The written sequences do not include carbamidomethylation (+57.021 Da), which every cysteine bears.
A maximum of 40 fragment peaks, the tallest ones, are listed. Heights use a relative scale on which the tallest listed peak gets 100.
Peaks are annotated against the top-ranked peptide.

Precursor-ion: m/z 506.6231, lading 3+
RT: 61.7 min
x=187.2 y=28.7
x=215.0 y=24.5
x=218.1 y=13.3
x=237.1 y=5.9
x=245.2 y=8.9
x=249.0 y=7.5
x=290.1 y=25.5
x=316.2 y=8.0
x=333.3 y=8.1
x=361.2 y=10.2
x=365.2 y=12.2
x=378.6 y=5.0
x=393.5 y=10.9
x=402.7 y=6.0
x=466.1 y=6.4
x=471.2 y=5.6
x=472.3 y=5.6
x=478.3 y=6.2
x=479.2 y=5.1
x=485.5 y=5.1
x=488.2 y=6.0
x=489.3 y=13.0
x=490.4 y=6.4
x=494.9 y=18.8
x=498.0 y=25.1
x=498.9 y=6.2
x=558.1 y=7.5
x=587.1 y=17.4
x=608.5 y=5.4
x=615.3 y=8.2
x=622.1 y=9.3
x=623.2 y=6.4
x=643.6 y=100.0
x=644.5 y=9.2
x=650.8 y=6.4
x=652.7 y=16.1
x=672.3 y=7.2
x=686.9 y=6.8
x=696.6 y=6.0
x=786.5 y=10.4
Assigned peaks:
y8^2	402.7
y13^2	652.7
b2 +TL	215.0
b6	615.3
b14^2	672.3
y13-18^2	643.6
b10-18^2	471.2
a2 or y3^2	187.2
Best hit: TLLSSLVSGTDAVVR (strong, 90%)
Mods: none | Elemental formula: C65H116N18O23 | Explained intensity: 39% | Cleavages seen: 4 of 14 | Source protein: Uncharacterized protein (Tb11.47.0024, Q387C7) | Residues: 440-454 | Protein's organism: Trypanosoma brucei | Measured neutral mass: 1516.847 Da

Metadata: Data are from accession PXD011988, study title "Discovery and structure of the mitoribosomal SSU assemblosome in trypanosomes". The specimen is from Trypanosoma brucei brucei TREU927. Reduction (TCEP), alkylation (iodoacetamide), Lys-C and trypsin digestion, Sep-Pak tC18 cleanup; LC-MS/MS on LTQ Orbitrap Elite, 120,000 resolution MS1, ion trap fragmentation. The digest was prepared with trypsin. Note that the instrument was LTQ Orbitrap Elite. Expect fragment mass errors of up to 0.5 m/z.